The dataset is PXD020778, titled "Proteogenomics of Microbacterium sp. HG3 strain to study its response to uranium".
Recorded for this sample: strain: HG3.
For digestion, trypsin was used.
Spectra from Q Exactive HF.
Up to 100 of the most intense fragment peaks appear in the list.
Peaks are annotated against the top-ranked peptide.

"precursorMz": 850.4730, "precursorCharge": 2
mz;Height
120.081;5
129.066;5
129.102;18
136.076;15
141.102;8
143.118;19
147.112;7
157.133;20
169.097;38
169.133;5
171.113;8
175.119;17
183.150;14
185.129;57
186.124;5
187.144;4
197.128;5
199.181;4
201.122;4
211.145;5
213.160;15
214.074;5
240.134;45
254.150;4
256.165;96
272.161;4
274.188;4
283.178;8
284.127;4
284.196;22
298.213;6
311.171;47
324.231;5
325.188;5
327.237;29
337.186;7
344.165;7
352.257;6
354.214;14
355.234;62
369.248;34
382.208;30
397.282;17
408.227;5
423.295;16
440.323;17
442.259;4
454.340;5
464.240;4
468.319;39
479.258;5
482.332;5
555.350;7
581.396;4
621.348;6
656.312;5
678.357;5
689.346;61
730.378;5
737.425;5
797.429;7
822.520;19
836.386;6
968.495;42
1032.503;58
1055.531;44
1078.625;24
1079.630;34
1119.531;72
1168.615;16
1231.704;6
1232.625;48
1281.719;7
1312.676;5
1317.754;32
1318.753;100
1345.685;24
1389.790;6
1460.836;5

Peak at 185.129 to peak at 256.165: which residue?
gap=71.036; residue=alanine (A); residue mass=71.037

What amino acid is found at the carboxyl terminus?
Lysine, symbol K.

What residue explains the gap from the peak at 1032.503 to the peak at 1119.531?
Delta = 87.028; match: serine (S) (residue mass 87.032).

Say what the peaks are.
y1+ (147.112) | y4+ (464.240) | y6+ (689.346) | y7+ (836.386) | y9+ (1032.503) | y10+ (1119.531) | y11+ (1232.625) | y12+ (1345.685) | b2+ (185.129) | b3+ (256.165) | b4+ (355.234) | b5+ (468.319) | b6+ (581.396) | y1-H2O+ (129.102) | y10-CH4SO+ (1055.531) | y11-CH4SO+ (1168.615) | a2+ (157.133) | a4+ (327.237) | a5+ (440.323) | internal-LAV (284.196) | internal-PVM[+15.9949] (344.165) | internal-LAVL (397.282)

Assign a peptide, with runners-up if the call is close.
ALAVLLSPVM[+15.9949]PQSTEK
Probability: 0.99

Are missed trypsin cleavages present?
No missed cleavages.

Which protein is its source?
Methionine--tRNA ligase (metG, A0AAJ5V8S7, Microbacterium maritypicum), residues 467 to 482.